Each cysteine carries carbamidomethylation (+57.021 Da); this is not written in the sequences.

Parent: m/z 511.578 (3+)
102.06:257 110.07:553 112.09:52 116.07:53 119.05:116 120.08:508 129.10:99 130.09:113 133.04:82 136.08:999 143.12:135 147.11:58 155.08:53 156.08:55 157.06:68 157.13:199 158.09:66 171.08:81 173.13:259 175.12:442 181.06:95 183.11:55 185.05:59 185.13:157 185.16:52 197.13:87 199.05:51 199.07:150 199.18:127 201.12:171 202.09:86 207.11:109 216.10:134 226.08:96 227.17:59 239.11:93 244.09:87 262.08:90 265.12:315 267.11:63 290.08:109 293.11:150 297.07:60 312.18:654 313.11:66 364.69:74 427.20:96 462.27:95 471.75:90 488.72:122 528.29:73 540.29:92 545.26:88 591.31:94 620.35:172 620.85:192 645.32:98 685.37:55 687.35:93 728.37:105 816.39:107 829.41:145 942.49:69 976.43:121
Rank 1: NESLICEFLDHR
How sure: 99%
Modified residues: only the fixed ones
Formula: C65H101N19O22S
Calculated monoisotopic mass: 1531.7089 Da
Bond coverage: 9 of 11
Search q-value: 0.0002
Protein match: ARID/BRIGHT DNA binding domain containing protein (Bma-swsn-7, A0A4E9FIZ4)
Position in protein: 396-407
Precursor neutral mass: 1531.712 Da
Annotated peaks: [(102.06, "imm E"), (110.07, "imm H"), (112.09, "imm R-NH3"), (120.08, "imm F"), (133.04, "imm C(cam)"), (158.09, "y1-NH3"), (175.12, "y1"), (216.10, "a2"), (226.08, "b2-H2O"), (244.09, "b2"), (312.18, "y2"), (313.11, "b3-H2O"), (427.20, "y3"), (488.72, "y7²⁺"), (540.29, "y4"), (545.26, "y8²⁺"), (645.32, "y10²⁺"), (687.35, "y5"), (816.39, "y6"), (976.43, "y7")]

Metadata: The sample analysed here came from Brugia malayi. Conditions of this sample: material: microfilariae; time: microfilariae; treatment: PNGase F deglycosylation in 18O water; extract: total tryptic peptides (no enrichment). Protease for the digest: trypsin. Note that the data were acquired on Q Exactive with HCD fragmentation.